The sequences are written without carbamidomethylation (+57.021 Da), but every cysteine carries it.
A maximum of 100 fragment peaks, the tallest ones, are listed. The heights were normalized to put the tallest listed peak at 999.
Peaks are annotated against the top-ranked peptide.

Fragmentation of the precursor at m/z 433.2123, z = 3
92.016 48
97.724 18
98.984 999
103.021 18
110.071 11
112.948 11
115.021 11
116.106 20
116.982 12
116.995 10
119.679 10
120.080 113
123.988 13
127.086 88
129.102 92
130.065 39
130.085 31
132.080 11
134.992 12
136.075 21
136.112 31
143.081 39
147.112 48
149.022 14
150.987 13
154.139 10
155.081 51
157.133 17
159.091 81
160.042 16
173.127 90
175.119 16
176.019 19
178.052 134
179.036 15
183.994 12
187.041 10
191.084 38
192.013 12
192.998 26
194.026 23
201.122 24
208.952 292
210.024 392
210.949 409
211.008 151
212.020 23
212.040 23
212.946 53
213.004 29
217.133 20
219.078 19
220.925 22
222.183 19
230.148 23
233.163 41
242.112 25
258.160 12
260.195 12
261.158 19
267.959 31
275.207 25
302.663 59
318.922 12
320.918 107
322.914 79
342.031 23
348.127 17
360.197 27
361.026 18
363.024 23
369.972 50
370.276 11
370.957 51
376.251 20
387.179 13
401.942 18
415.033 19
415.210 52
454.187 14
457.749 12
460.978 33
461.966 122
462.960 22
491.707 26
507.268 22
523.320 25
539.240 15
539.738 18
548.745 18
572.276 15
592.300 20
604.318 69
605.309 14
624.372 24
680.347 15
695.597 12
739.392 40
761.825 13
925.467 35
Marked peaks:
mz,ion
120.08,F immonium
129.10,y1-H2O
127.09,a2
159.09,W immonium
155.08,b2
147.11,y1
739.39,y6
925.47,y7
130.09,y1-NH3
275.21,y2
242.11,b3
523.32,y4
624.37,y5
376.25,y3
572.28,y9²⁺
Plausible peptides:
  GPSMWDTFTKK [strong]
Modified residues: none | Mass error: -1.7 ppm | Explained intensity: 14% | Bond coverage: 9 of 10 | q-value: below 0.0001 | Measured neutral mass: 1296.615 Da

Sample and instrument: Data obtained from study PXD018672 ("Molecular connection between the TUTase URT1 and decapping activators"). Sampled organism(s): Arabidopsis thaliana. Proteolysis: trypsin.